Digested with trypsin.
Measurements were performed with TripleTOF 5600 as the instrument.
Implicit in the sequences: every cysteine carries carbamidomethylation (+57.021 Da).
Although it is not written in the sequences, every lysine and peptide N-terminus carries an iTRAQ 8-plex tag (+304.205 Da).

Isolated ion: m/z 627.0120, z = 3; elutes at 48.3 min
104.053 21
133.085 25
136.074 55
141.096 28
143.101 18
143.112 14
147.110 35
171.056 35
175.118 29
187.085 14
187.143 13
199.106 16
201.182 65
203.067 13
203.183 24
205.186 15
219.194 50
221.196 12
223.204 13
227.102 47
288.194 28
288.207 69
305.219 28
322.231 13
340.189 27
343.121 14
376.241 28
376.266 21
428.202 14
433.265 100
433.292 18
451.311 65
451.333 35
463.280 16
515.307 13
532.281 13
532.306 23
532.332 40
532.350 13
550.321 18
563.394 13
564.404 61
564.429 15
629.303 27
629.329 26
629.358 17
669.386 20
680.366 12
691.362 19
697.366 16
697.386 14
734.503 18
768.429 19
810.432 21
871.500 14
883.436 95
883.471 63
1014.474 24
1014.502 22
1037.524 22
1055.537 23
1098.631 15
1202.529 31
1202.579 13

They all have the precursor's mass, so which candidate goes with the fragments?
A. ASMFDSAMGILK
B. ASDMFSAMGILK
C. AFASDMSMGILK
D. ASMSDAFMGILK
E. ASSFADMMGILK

Answer: E, ASSFADMMGILK.

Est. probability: 0.99
Peaks accounted for:
104.05 imm(M)
451.31 y1
463.28 b2
532.31 b3-H2O
550.32 b3
564.40 y2
669.39 a4
697.39 b4
734.50 y4
768.43 b5
883.44 b6
1014.47 b7
1202.53 b9